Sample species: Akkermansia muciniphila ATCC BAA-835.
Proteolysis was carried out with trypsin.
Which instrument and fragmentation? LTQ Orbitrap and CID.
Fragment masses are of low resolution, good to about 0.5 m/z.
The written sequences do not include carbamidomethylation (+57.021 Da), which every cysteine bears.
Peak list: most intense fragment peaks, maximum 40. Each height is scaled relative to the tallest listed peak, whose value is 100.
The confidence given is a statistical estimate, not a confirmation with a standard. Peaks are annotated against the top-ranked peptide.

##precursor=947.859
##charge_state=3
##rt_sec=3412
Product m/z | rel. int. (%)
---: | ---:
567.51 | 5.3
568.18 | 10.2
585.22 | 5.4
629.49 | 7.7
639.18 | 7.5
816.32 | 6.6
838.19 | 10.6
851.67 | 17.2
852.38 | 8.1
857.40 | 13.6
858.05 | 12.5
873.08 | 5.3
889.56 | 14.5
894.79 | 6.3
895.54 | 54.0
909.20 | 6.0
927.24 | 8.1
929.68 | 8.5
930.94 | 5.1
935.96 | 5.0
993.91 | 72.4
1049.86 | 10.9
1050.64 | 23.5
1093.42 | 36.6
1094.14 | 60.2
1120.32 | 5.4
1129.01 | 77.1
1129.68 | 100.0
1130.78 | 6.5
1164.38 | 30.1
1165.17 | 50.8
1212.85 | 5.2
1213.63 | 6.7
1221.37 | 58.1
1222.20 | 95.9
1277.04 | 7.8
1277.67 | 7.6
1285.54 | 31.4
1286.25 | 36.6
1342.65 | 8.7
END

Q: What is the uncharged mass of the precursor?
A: 2840.555 Da, found by subtracting 1.00728 from the m/z and multiplying the difference by 3.

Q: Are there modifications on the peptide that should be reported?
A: No, none.

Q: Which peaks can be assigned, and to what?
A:
| m/z | ion |
|---|---|
| 629.49 | y(5) |
| 816.32 | y(14)++ |
| 873.08 | y(15)++ |
| 929.68 | y(16)++ |
| 993.91 | y(18)++ |
| 1093.42 | y(20)++ |
| 1129.01 | y(21)++ |
| 1164.38 | y(22)++ |
| 1221.37 | y(23)++ |
| 1285.54 | y(24)++ |
| 1342.65 | y(25)++ |
| 895.54 | y(25)+++ |
| 585.22 | b(6) |
| 927.24 | b(10) |
| 1049.86 | b(21)++ |
| 1120.32 | y(21)-H2O++ |
| 1212.85 | y(23)-H2O++ |
| 851.67 | y(24)-H2O+++ |
| 568.18 | b(6)-NH3 |

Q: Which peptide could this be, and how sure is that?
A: {"SALQNAASIAGLLLTTECVIADKPEKK": 0.90}

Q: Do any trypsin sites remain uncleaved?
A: 1, namely after K26.

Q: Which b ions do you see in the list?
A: b6, b10 and b21.

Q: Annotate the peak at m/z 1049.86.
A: Ion: b(21)++. m/z: 1049.86. Corresponds to the first 21 residues (SALQNAASIAGLLLTTECVIA), charge 2+.

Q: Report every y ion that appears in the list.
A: y5, y14, y15, y16, y18, y20, y21, y22, y23, y24 and y25.